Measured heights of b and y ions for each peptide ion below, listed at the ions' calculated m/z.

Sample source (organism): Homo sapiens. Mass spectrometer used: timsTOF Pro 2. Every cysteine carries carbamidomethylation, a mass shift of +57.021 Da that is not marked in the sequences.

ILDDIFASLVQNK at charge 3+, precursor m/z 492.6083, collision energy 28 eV
488.283 | 83% <y4>
570.313 | 72% <b5>
688.399 | 100% <y6>
759.436 | 64% <y7>
988.535 | 18% <b9>

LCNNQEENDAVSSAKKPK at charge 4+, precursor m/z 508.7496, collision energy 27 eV
372.261 | 62% <y3>
388.165 | 69% <b3>
458.285 | 80% <y9++>
502.208 | 49% <b4>
515.798 | 64% <y10++>
572.820 | 100% <y11++>
658.425 | 51% <y6>
701.862 | 55% <y13++>
745.457 | 82% <y7>
844.525 | 36% <y8>
915.562 | 18% <y9>
1144.632 | 15% <y11>

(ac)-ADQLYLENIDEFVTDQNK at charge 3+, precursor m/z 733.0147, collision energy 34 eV
261.156 | 32% <y2>
357.140 | 83% <b3>
426.217 | 63% <y7++>
470.225 | 37% <b4>
504.241 | 47% <y4>
605.289 | 60% <y5>
633.288 | 100% <b5>
704.357 | 33% <y6>
851.426 | 60% <y7>
864.410 | 43% <y14++>
875.415 | 35% <b7>
980.468 | 70% <y8>
989.457 | 55% <b8>
1095.495 | 18% <y9>

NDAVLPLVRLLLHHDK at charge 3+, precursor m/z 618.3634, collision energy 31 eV
230.077 | 64% <b2>
301.114 | 45% <b3>
399.199 | 57% <y3>
400.183 | 23% <b4>
438.259 | 84% <y7++>
513.267 | 45% <b5>
670.912 | 100% <y11++>
727.454 | 60% <y12++>
727.946 | 46% <b13++>
776.988 | 42% <y13++>
812.506 | 62% <y14++>
822.472 | 36% <b8>
875.510 | 48% <y7>
1130.679 | 35% <y9>